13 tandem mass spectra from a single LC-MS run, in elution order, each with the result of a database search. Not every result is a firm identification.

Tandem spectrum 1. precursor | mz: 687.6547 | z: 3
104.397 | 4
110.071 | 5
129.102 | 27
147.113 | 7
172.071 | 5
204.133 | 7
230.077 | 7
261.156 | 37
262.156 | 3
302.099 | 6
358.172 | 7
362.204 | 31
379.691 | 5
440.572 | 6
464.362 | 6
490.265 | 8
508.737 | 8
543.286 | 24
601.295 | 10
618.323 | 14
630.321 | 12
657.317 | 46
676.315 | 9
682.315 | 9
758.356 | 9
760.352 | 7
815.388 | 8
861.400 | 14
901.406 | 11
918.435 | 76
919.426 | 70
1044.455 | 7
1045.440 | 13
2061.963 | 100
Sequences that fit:
- NKDDAITGN(+0.98)GGVGNEQQTGGK	0.90
Precursor mass error: +0.8 ppm
Bond coverage: 13 of 20
What each peak is:
- 129.102: y1-H2O
- 147.113: y1
- 172.071: int(GN)
- 204.133: y2
- 230.077: int(GN(+0.98)G)
- 261.156: y3
- 302.099: int(DDA)
- 358.172: b3
- 362.204: y4
- 379.691: b7 2+
- 490.265: y5
- 601.295: y6-NH3
- 618.323: y6
- 657.317: b6
- 758.356: b7
- 815.388: b8
- 861.400: y8
- 901.406: y9-NH3
- 918.435: y9
- 1044.455: b11

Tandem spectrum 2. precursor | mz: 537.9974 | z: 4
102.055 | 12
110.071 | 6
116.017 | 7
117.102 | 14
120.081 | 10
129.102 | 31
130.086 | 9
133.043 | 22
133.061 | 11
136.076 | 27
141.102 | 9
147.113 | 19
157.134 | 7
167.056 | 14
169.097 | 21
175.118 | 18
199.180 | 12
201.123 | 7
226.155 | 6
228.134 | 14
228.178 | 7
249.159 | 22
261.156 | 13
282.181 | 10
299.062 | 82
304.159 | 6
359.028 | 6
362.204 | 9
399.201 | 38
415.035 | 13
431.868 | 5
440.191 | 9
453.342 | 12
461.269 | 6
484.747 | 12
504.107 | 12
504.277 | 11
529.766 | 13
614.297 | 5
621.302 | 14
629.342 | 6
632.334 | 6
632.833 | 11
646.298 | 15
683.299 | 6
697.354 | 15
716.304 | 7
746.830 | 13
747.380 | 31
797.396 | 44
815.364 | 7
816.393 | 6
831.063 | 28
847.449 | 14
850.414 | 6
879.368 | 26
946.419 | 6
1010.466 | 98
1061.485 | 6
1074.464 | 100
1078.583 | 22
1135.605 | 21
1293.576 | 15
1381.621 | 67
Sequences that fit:
- APKPSSEC(+57.02)PALMYM(+15.99)QHER picked at isotope +1	0.85
Bond coverage: 7 of 17
Source protein: MIP06742p (C4JC98)
Residues: 190-207
What each peak is:
- 102.055: imm(E)
- 110.071: imm(H)
- 133.043: imm(C(cam))
- 136.076: imm(Y)
- 141.102: a2
- 169.097: b2
- 175.118: y1
- 304.159: y2
- 440.191: y6 2+
- 614.297: y10-CH4SO 2+
- 646.298: y10 2+
- 697.354: b7
- 716.304: y5
- 879.368: y6
- 946.419: y7-CH4SO

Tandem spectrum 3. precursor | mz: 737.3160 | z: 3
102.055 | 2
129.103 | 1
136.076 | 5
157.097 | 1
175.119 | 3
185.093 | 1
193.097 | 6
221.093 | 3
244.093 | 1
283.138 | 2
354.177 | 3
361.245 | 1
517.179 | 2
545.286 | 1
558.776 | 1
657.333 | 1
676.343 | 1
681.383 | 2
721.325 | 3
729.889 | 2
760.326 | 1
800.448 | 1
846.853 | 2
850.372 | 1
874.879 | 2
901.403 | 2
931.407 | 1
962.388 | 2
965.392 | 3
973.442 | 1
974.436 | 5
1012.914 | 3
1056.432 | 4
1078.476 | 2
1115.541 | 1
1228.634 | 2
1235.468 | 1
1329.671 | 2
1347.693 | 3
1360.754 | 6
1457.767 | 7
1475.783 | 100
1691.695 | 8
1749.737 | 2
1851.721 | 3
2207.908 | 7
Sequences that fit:
- (+26.02)-QGAAYNENEELDEGM(+15.99)ENVR	0.40
What each peak is:
- 102.055: imm(E)
- 136.076: imm(Y)
- 175.119: y1
- 283.138: b3
- 354.177: b4
- 657.333: y6-CH4SO
- 721.325: y6
- 760.326: b7
- 850.372: y7
- 901.403: y8-CH4SO
- 965.392: y8
- 1078.476: y9

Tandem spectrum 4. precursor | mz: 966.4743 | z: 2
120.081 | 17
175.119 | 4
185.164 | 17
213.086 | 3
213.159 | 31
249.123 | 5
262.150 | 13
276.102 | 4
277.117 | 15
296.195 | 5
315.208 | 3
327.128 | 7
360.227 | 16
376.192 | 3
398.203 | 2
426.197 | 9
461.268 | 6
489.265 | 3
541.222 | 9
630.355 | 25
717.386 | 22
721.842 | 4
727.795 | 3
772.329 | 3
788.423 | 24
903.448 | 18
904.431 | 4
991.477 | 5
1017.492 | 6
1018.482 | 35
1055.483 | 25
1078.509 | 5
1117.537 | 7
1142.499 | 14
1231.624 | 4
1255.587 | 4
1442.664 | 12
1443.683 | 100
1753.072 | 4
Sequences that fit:
- LVFEPDNVDN(+0.98)ASPATVSR	0.99
Precursor mass error: +3.5 ppm
Bond coverage: 11 of 17
Source protein: Male fertility factor kl3 (kl-3, A8Y5B7)
Residues: 2347-2364
What each peak is:
- 120.081: imm(F)
- 175.119: y1
- 185.164: a2
- 213.086: int(PD)
- 213.159: b2
- 249.123: int(FE-CO)
- 262.150: y2
- 277.117: int(FE)
- 327.128: int(PDN)
- 360.227: b3
- 426.197: int(PDNV)
- 489.265: b4
- 541.222: int(PDNVD)
- 630.355: y6
- 717.386: y7
- 788.423: y8
- 903.448: y9
- 1018.482: y10
- 1117.537: y11

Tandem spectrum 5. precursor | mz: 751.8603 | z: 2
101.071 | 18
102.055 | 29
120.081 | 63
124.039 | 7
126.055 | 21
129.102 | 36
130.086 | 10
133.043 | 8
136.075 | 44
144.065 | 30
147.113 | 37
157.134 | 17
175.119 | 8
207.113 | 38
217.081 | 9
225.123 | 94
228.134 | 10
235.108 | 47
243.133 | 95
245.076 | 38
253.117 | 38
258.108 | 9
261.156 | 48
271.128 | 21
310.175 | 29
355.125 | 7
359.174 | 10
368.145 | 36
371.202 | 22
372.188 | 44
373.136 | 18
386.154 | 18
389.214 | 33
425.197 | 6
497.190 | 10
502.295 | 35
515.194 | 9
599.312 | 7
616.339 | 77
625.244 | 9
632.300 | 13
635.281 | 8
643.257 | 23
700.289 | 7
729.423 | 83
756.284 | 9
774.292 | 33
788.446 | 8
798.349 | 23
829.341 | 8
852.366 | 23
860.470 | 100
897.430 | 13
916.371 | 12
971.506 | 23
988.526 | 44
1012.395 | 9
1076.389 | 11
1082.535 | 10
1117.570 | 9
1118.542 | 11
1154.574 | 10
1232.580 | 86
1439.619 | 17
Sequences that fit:
- (+42.01)-EVDEQMLNIQNK	0.30
What each peak is:
- 101.071: imm(Q)
- 102.055: imm(E)
- 129.102: y1-H2O
- 130.086: y1-NH3
- 144.065: a1
- 147.113: y1
- 217.081: int(DE-CO)
- 228.134: int(LN)
- 243.133: a2
- 245.076: int(DE)
- 253.117: b2-H2O
- 258.108: int(EQ)
- 261.156: y2
- 271.128: b2
- 355.125: int(DEQ-H2O)
- 359.174: int(MLN)
- 368.145: b3-H2O
- 371.202: y3-H2O
- 372.188: y3-NH3
- 373.136: int(DEQ)
- 386.154: b3
- 389.214: y3
- 497.190: b4-H2O
- 502.295: y4
- 515.194: b4
- 599.312: y5-NH3
- 616.339: y5
- 625.244: b5-H2O
- 643.257: b5
- 729.423: y6
- 756.284: b6-H2O
- 774.292: b6
- 860.470: y7
- 971.506: y8-NH3
- 988.526: y8
- 1117.570: y9
- 1232.580: y10

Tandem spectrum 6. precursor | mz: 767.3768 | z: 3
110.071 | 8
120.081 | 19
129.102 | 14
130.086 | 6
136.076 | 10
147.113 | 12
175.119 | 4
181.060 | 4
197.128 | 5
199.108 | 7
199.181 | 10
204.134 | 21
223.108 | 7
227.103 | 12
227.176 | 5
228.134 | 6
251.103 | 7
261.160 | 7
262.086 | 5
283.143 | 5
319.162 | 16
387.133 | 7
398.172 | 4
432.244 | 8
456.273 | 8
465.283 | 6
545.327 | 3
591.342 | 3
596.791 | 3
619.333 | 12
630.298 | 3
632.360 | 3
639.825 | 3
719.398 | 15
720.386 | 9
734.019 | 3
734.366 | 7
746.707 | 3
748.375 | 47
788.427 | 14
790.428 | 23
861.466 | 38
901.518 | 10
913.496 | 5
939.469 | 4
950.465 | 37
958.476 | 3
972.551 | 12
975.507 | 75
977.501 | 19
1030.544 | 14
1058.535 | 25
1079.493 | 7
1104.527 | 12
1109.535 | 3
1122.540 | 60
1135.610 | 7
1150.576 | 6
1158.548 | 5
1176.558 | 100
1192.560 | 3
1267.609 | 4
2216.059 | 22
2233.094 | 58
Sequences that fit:
- RLWYELNM(+15.99)PEC(+57.02)ASSLLDGK picked at isotope +2	0.90
Bond coverage: 16 of 18
Source protein: Dynein axonemal heavy chain 7 (Dhc36C, A0A6H2EJG3)
Residues: 57-75
What each peak is:
- 129.102: y1-H2O
- 130.086: y1-NH3
- 136.076: imm(Y)
- 147.113: y1
- 199.108: int(PE-CO)
- 199.181: int(LL-CO)
- 204.134: y2
- 227.103: int(PE)
- 227.176: int(LL)
- 228.134: int(LN)
- 262.086: int(NM(+15.99))
- 319.162: y3
- 387.133: int(PEC(+57.02))
- 432.244: y4
- 456.273: b3
- 545.327: y5
- 591.342: a4
- 619.333: b4
- 632.360: y6
- 719.398: y7
- 720.386: a5
- 748.375: b5
- 790.428: y8
- 861.466: b6
- 950.465: y9
- 958.476: b7-NH3
- 975.507: b7
- 1058.535: b8-CH4SO
- 1079.493: y10
- 1104.527: b8-H2O
- 1122.540: b8
- 1158.548: y11-H2O
- 1176.558: y11

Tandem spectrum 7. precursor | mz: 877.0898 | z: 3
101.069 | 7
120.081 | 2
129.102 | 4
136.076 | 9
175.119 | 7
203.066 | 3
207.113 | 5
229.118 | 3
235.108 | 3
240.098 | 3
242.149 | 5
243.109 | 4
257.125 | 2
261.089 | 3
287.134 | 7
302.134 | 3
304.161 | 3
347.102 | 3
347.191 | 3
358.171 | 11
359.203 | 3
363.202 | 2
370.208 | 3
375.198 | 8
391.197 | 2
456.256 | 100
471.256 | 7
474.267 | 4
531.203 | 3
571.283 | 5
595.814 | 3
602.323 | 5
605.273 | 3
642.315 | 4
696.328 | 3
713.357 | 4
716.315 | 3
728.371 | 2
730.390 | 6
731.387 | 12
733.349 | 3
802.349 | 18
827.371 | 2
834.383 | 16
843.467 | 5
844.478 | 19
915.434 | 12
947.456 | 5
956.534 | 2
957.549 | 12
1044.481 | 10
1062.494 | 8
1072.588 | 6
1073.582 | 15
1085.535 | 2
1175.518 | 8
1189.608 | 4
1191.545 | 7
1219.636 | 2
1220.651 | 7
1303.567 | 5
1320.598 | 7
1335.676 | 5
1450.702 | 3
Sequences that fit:
- ASQAINQMLQLQQMEIC(+57.02)ADPPSR	0.99
Precursor mass error: +0.7 ppm
Bond coverage: 16 of 22
Source protein: Cytosol aminopeptidase (S-Lap2, Q9VSM7)
Residues: 29-51
What each peak is:
- 175.119: y1
- 242.149: int(LQ)
- 243.109: int(NQ)
- 257.125: int(QQ)
- 261.089: int(ME)
- 287.134: b3
- 347.102: int(C(+57.02)AD)
- 358.171: b4
- 359.203: y3
- 370.208: int(QLQ)
- 456.256: y4
- 471.256: b5
- 571.283: y5
- 642.315: y6
- 696.328: b7-NH3
- 713.357: b7
- 716.315: y12 2+
- 802.349: y7
- 827.371: b8-NH3
- 915.434: y8
- 1044.481: y9
- 1085.535: b10
- 1175.518: y10
- 1303.567: y11

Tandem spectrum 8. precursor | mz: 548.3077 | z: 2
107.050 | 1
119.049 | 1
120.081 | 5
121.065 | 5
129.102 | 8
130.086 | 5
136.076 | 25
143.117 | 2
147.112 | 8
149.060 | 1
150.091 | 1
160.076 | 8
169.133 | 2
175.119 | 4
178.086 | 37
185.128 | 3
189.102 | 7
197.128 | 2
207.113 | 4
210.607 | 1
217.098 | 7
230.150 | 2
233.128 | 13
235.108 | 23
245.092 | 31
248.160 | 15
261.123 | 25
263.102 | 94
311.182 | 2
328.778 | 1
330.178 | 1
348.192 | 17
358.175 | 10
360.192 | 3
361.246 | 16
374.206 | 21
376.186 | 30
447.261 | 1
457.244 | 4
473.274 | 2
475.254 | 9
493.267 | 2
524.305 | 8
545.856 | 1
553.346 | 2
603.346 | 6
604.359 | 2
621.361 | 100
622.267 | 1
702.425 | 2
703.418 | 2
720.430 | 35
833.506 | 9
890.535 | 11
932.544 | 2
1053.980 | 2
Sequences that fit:
- (+42.01)-YGLVPYLTK	0.80
What each peak is:
- 129.102: y1-H2O
- 130.086: y1-NH3
- 136.076: imm(Y)
- 147.112: y1
- 169.133: int(VP-CO)
- 178.086: a1
- 197.128: int(VP)
- 230.150: y2-H2O
- 233.128: int(PY-CO)
- 235.108: a2
- 245.092: b2-H2O
- 248.160: y2
- 261.123: int(PY)
- 263.102: b2
- 311.182: y5 2+
- 348.192: a3
- 358.175: b3-H2O
- 360.192: int(VPY)
- 361.246: y3
- 374.206: int(PYL)
- 376.186: b3
- 447.261: a4
- 457.244: b4-H2O
- 473.274: int(LVPY)
- 475.254: b4
- 524.305: y4
- 603.346: y5-H2O
- 621.361: y5
- 702.425: y6-H2O
- 720.430: y6
- 833.506: y7
- 890.535: y8

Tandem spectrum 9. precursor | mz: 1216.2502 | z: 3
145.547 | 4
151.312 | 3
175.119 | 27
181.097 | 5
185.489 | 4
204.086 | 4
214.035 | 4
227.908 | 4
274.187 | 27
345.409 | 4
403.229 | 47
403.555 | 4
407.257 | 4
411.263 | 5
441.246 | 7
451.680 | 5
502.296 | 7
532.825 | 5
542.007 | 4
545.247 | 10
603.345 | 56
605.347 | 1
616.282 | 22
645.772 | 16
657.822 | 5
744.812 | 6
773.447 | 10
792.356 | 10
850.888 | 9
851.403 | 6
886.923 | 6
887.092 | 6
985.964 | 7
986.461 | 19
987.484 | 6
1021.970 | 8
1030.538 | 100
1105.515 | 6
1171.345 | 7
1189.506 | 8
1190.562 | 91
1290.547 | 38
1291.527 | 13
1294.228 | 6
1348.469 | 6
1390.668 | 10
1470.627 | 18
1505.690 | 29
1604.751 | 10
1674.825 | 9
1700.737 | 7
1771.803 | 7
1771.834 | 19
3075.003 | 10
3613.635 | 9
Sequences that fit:
- RLC(+57.02)DAPANC(+57.02)MTPTIVAQAAVDSLC(+57.02)PC(+57.02)GITVEVR picked at isotope +1	0.85
- RLC(+57.02)DAPANC(+57.02)MTPTIVAQ(+0.98)AAVDSLC(+57.02)PC(+57.02)GITVEVR	0.10
The 1 Da shift has two readings: isotope or deamidation.
Bond coverage: 19 of 32
Source protein: Cytosol aminopeptidase (S-Lap3, Q961W5)
Residues: 215-247
What each peak is for the leading candidate:
- 175.119: y1
- 274.187: y2
- 403.229: y3
- 502.296: y4
- 545.247: b4
- 603.345: y5
- 616.282: b5
- 645.772: b11 2+
- 744.812: b13 2+
- 773.447: y7
- 792.356: b14-H2O 2+
- 850.888: b15 2+
- 985.964: b18 2+
- 986.461: b18 2+ M+1
- 1030.538: y9
- 1189.506: b10
- 1190.562: y10
- 1290.547: b11
- 1390.668: y12
- 1470.627: b13-H2O
- 1505.690: y13
- 1604.751: y14
- 1771.834: b16

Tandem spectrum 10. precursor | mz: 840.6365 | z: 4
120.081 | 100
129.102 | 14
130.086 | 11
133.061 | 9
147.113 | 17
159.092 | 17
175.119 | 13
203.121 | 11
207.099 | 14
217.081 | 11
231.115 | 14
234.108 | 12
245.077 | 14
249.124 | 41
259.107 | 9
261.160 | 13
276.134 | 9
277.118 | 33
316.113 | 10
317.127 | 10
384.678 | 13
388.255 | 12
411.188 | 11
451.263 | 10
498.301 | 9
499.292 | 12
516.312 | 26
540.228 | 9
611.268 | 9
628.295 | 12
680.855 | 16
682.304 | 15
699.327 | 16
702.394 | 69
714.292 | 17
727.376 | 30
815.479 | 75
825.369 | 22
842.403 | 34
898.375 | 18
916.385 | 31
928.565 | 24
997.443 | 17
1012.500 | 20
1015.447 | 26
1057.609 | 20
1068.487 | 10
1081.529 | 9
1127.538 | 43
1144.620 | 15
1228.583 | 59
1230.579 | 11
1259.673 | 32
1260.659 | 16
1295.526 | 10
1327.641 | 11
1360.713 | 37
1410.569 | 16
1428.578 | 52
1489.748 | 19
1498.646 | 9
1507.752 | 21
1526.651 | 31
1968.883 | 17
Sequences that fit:
- EFVPC(+57.02)GQWM(+15.99)HIDATNVMVTN(+0.98)GIDFEYLR	0.45
- EFVPC(+57.02)GQWMHIDATNVM(+15.99)VTN(+0.98)GIDFEYLR	0.25
- EFVPC(+57.02)GQW(+15.99)MHIDATNVMVTN(+0.98)GIDFEYLR	0.10
The fragments leave the site open.
Source protein: Cytosol aminopeptidase (S-Lap1, Q9VSM6)
Residues: 499-526
What each peak is for the leading candidate:
- 120.081: imm(F)
- 159.092: imm(W)
- 175.119: y1
- 249.124: a2
- 259.107: b2-H2O
- 277.118: b2
- 451.263: y3
- 727.376: y5
- 825.369: y6-NH3
- 842.403: y6
- 1012.500: y8
- 1127.538: y9
- 1228.583: y10
- 1327.641: y11
- 1968.883: b17-CH4SO

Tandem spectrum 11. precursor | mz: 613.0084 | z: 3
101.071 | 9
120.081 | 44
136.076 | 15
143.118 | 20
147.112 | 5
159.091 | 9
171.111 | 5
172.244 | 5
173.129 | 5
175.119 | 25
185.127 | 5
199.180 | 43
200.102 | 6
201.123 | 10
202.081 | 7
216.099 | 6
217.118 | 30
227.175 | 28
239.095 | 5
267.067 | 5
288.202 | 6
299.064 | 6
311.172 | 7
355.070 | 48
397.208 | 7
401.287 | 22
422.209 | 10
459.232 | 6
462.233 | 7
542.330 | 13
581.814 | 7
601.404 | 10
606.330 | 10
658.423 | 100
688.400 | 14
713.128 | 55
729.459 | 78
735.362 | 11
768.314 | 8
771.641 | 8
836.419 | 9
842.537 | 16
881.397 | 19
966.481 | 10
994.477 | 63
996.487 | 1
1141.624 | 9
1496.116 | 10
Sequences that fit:
- GLEDTHDLLLAGSLLLR picked at isotope +1	0.90
Bond coverage: 10 of 16
What each peak is:
- 143.118: a2
- 171.111: b2
- 173.129: int(SL-CO)
- 175.119: y1
- 185.127: int(LA)
- 199.180: int(LL-CO)
- 201.123: int(SL)
- 216.099: int(AGS)
- 227.175: int(LL)
- 288.202: y2
- 401.287: y3
- 601.404: y5
- 658.423: y6
- 729.459: y7
- 768.314: b7
- 842.537: y8
- 881.397: b8
- 966.481: a9
- 994.477: b9

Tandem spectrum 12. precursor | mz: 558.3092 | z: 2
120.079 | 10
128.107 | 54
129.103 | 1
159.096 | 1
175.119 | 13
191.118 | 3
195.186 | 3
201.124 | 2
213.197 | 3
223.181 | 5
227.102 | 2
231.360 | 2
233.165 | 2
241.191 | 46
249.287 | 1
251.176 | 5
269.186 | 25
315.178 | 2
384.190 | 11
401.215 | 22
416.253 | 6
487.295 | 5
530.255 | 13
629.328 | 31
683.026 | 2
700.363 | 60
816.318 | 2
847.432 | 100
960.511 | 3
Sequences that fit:
- (+42.01)-LLFAVEPER	0.85
Precursor mass error: +1.4 ppm
Bond coverage: 7 of 8
What each peak is:
- 120.079: imm(F)
- 128.107: a1
- 175.119: y1
- 227.102: int(EP)
- 241.191: a2
- 251.176: b2-H2O
- 269.186: b2
- 384.190: y3-NH3
- 401.215: y3
- 416.253: b3
- 487.295: b4
- 530.255: y4
- 629.328: y5
- 700.363: y6
- 847.432: y7
- 960.511: y8

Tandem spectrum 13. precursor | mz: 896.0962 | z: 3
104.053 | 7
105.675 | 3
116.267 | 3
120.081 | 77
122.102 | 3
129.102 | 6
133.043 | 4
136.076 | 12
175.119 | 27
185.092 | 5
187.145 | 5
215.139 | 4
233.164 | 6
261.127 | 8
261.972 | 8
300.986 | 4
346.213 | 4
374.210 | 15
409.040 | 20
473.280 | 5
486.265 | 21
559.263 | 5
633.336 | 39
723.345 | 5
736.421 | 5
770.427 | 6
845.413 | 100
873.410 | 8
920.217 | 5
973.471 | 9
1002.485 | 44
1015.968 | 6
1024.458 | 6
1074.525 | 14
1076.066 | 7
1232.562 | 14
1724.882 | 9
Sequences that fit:
- M(+15.99)LLVQSADQMLDFTTQPDFPVDR picked at isotope +3	0.85
Bond coverage: 10 of 22
Source protein: GH11924p (Dmel\CG13326, Q7JYM7)
Residues: 193-215
What each peak is:
- 104.053: imm(M)
- 120.081: imm(F)
- 175.119: y1
- 261.127: b2
- 346.213: a3
- 374.210: b3
- 473.280: b4
- 486.265: y4
- 633.336: y5
- 845.413: y7
- 973.471: y8
- 1002.485: b9
- 1074.525: y9

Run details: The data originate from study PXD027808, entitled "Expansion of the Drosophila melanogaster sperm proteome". This one is from Drosophila melanogaster. The sample: strain: w1118; material: sperm from seminal vesicles; time: 7 days old; medium: cornmeal medium. The digesting enzyme was trypsin. Mass spectrometer: Q Exactive.